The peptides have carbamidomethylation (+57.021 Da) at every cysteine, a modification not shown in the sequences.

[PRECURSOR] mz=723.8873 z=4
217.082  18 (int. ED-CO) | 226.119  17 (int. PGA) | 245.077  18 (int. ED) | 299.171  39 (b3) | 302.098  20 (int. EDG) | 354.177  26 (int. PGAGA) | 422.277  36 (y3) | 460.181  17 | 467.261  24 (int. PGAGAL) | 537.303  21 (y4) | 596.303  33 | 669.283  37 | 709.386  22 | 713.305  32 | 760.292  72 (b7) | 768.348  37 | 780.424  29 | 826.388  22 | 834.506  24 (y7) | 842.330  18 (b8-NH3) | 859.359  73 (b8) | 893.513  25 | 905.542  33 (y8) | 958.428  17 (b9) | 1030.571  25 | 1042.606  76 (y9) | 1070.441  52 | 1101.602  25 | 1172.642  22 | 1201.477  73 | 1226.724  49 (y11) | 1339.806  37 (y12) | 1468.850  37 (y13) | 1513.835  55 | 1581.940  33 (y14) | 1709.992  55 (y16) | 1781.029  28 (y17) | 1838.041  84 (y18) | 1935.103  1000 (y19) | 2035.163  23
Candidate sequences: {"NAIEDGCVVPGAGALEIAIHAALIDFKK": "confident"}
PTMs: only the fixed ones
Molecular formula: C129H210N34O39S
Calculated mass: 2891.5215 Da
Precursor error: -0.5 ppm
Explained intensity: 78%
Cleavages seen: 16 of 27
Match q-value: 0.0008

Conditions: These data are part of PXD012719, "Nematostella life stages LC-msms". The sample was prepared from Nematostella vectensis. The peptides result from digestion with trypsin. Spectra from Q Exactive. Fragment m/z values are singly charged equivalents where a charge could be assigned, and as recorded otherwise.